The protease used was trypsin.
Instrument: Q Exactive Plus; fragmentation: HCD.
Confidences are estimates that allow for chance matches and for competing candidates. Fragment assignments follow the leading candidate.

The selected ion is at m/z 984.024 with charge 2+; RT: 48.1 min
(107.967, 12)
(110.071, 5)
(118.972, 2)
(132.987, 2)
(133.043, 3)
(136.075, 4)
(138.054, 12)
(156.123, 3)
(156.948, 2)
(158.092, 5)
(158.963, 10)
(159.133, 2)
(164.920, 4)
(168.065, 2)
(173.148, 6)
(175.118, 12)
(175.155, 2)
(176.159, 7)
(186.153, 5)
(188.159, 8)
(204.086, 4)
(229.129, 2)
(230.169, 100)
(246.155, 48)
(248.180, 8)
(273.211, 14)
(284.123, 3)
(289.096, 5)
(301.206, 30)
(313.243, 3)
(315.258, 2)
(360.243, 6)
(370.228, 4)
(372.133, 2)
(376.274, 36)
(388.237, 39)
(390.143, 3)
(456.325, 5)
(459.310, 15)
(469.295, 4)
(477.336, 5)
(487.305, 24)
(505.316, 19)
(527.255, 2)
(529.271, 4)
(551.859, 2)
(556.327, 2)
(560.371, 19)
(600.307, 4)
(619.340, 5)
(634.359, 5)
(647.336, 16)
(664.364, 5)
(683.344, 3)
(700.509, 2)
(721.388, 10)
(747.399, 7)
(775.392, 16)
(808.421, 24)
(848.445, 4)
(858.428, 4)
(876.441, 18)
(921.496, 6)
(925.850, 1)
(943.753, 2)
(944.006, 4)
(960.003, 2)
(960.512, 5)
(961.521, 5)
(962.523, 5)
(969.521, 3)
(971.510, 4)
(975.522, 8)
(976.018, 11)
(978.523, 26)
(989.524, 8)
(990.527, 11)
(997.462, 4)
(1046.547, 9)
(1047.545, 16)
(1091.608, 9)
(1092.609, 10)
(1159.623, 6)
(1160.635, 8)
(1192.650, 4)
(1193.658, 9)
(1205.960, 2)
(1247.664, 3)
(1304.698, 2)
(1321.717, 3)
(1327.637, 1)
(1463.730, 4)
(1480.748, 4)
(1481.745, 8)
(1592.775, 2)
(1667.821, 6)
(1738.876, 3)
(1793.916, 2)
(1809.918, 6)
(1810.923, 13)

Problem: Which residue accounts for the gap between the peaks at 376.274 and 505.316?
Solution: The separation is 129.042, consistent with glutamate (E) at residue mass 129.043.

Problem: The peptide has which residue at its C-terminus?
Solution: K, that is, lysine.

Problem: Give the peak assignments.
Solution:
376.274 → y1
505.316 → y2
634.359 → y3
721.388 → y4
808.421 → y5
921.496 → y6
978.523 → y7
1091.608 → y8
1192.650 → y9
1480.748 → y11
301.206 → b1
388.237 → b2
487.305 → b3
647.336 → b4
775.392 → b5
876.441 → b6
989.524 → b7
1046.547 → b8
1159.623 → b9
960.512 → y7-H2O
1463.730 → y11-NH3
370.228 → b2-H2O
469.295 → b3-H2O
858.428 → b6-H2O
971.510 → b7-H2O
273.211 → a1
360.243 → a2
459.310 → a3
619.340 → a4
747.399 → a5
848.445 → a6
289.096 → int(C(cam)Q)
372.133 → int(C(cam)QT-H2O)
390.143 → int(C(cam)QT)
133.043 → imm(C(cam))
230.169 → cleaved tag
961.521 → y7-H2O isotope
962.523 → y7-H2O 2nd isotope
1092.609 → y8 isotope
1160.635 → b9 isotope

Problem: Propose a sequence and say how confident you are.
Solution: (tmt)-ASVC(cam)QTIGISSEEK(tmt) 99%

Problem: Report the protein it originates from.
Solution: Structural maintenance of chromosomes flexible hinge domain-containing protein 1 (Smchd1, Q6P5D8), residues 58 to 71.